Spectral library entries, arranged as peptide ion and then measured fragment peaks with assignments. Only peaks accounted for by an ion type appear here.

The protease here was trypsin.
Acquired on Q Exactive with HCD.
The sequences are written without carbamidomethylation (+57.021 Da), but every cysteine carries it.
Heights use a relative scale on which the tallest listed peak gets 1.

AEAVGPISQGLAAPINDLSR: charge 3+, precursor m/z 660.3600
814.4402(1.000) "y(7)"
201.0867(0.494) "b(2)"
604.3040(0.424) "y(5)"
272.1236(0.358) "b(3)"
956.5144(0.340) "y(9)"
407.7237(0.278) "y(7)^2"
183.1489(0.271) "int PI-CO"
885.4775(0.267) "y(8)"
173.0918(0.201) "a(2)"
175.1187(0.169) "y(1)"
375.2342(0.168) "y(3)"
717.3878(0.156) "y(6)"
910.4623(0.146) "b(10)"
1126.6187(0.125) "y(11)"
201.1230(0.124) "int IS"
211.1437(0.113) "int PI"
155.0812(0.108) "int GP"
343.1964(0.102) "a(4)"
143.1176(0.098) "int AV-CO"
300.1546(0.093) "int EAV"
229.1181(0.092) "int DL"
440.2125(0.087) "int PIND"
171.1125(0.076) "int AV"
371.1917(0.075) "b(4)"
483.2570(0.070) "int PISQG"
1341.7167(0.068) "y(13)"
254.1493(0.067) "int VGP"
325.1857(0.059) "int PIN"
242.1494(0.058) "int GLA"
216.0978(0.056) "int SQ"
428.2133(0.048) "b(5)"
228.1333(0.048) "int IN"
490.2618(0.048) "y(4)"
797.4171(0.048) "y(7)-NH3"
Assignment confidence: very high, 99%

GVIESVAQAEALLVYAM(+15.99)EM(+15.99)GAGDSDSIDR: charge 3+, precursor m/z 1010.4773
992.4267(1.000) "y(10)"
864.3682(0.982) "y(8)"
490.2617(0.723) "y(4)"
692.3200(0.681) "y(6)"
1649.6415(0.444) "y(15)"
1585.6417(0.440) "y(15)-CH4SO"
243.1335(0.383) "int IE"
1139.4635(0.376) "y(11)"
290.1454(0.361) "y(2)"
270.1808(0.328) "b(3)"
1422.5734(0.305) "y(14)-CH4SO"
935.4028(0.300) "y(9)"
1268.5067(0.297) "y(12)"
1486.5746(0.275) "y(14)"
1749.7034(0.252) "y(16)+i"
272.1239(0.251) "int AEA"
567.3143(0.244) "b(6)-H2O"
1351.5389(0.243) "y(13)-CH4SO"
807.3498(0.226) "y(7)"
1075.4603(0.223) "y(11)-CH4SO"
1685.7131(0.209) "y(16)-CH4SO+i"
1204.5071(0.207) "y(12)-CH4SO"
468.2450(0.188) "b(5)-H2O"
385.2082(0.182) "int AEAL"
277.0848(0.178) "int M(+15.99)E"
1684.7092(0.178) "y(16)-CH4SO"
1415.5448(0.177) "y(13)"
1055.5354(0.169) "b(11)"
1748.7068(0.160) "y(16)"
605.2888(0.153) "y(5)"
486.2551(0.151) "b(5)"
585.3250(0.150) "b(6)"
215.1385(0.147) "int IE-CO"
1168.6300(0.143) "b(12)"
382.1421(0.139) "int YAM(+15.99)"
638.3508(0.138) "b(7)-H2O"
399.2234(0.122) "b(4)"
219.0795(0.122) "int AM(+15.99)"
403.2300(0.122) "y(3)"
329.1446(0.117) "int QAE"
348.1220(0.115) "int AM(+15.99)E"
1037.5199(0.114) "b(11)-H2O"
298.2119(0.109) "int ALL"
Assignment confidence: very high, 99%

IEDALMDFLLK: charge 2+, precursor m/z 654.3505
215.1387(1.000) "a(2)"
129.1021(0.639) "y(1)-H2O"
243.1335(0.464) "b(2)"
1065.5632(0.380) "y(9)"
358.1600(0.311) "b(3)"
766.4151(0.287) "y(6)"
147.1125(0.242) "y(1)"
260.1963(0.240) "y(2)"
120.0808(0.217) "imm(F)"
520.3485(0.185) "y(4)"
879.4988(0.160) "y(7)"
1194.6039(0.160) "y(10)"
300.1548(0.148) "int DAL"
102.0552(0.144) "imm(E)"
950.5363(0.144) "y(8)"
130.0862(0.142) "y(1)-NH3"
316.1134(0.141) "int EDA"
242.1858(0.139) "y(2)-H2O"
394.1427(0.139) "int MDF"
157.1333(0.131) "int AL-CO"
635.3753(0.128) "y(5)"
373.2803(0.128) "y(3)"
429.1971(0.108) "b(4)"
376.1857(0.102) "int DFL"
185.1282(0.100) "int AL"
507.2260(0.088) "int LMDF"
360.1577(0.086) "int LMD"
245.0764(0.075) "int ED"
187.0711(0.071) "int DA"
199.1803(0.069) "int LL-CO"
431.1951(0.060) "int DALM"
247.0740(0.054) "int MD"
263.1020(0.054) "int DF"
401.2021(0.053) "a(4)"
104.0530(0.052) "imm(M)"
261.1593(0.051) "int FL"
227.1749(0.051) "int LL"
411.1874(0.048) "b(4)-H2O"
Assignment confidence: very high, 99%